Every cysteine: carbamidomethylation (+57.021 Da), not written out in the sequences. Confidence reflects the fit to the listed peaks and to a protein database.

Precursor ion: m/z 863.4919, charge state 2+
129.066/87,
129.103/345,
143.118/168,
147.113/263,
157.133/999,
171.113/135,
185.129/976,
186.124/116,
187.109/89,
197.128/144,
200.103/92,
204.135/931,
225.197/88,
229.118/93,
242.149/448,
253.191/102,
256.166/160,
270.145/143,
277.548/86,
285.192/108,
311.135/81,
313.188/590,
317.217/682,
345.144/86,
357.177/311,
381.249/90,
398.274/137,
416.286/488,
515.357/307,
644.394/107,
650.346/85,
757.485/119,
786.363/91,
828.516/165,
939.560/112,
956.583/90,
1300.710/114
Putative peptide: ALAGLDTQQALEVVLGK - 0.99
Modifications: none | Error: +1.2 ppm | Explained intensity: 89% | Neutral mass: 1724.969 Da | Order taken from the database: A1-L2, D6-Q8
Assignments:
mz,ion
129.066,internal-AG
129.103,y1-H2O
143.118,internal-GL-CO
147.113,y1
157.133,a2
171.113,internal-GL
185.129,b2
186.124,y2-H2O
187.109,y2-NH3
200.103,internal-QA
204.135,y2
229.118,internal-LD
242.149,internal-LAG
256.166,b3
285.192,a4
313.188,b4
317.217,y3
357.177,internal-AGLD
398.274,y4-H2O
416.286,y4
515.357,y5
644.394,y6
757.485,y7
828.516,y8
939.560,y9-NH3
956.583,y9
1300.710,y12

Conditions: The biological source of the sample is Microbacterium sp. LEw-1055. Sample conditions: strain: Viu22. The protease here was trypsin. These spectra were measured on Q Exactive HF.